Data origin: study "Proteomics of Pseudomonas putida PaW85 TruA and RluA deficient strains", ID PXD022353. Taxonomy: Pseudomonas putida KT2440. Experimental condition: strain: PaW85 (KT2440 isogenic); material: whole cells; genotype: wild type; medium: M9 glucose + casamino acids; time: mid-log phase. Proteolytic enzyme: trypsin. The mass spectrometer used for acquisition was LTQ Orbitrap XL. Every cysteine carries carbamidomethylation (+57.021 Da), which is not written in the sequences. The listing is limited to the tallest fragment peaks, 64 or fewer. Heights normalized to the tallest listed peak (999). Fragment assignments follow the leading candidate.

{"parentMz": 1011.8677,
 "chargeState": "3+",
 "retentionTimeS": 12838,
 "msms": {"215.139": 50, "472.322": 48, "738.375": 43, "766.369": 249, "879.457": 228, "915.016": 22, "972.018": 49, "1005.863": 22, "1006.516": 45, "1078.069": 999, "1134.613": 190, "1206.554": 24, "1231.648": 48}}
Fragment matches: 472.322 [y4], 972.018 [y17++], 1078.069 [y19++], 1134.613 [y20++], 1231.648 [y22++], 215.139 [b2], 766.369 [b7], 879.457 [b8], 1206.554 [b11], 738.375 [a7], 1005.863 [p-H2O+++]
Leading candidate: TLIEDGHIPDDTTIQVLTQAREDLIAR
Probability: 0.90
PTMs: none; Calculated mass: 3032.5778 Da; Protein: 2-isopropylmalate synthase (leuA, Q88P28); Species: Pseudomonas putida; Order not fixed by the main ion series: T1-L2, I3-D5, G6-H7, P9-D10, T12-D23, L24-R27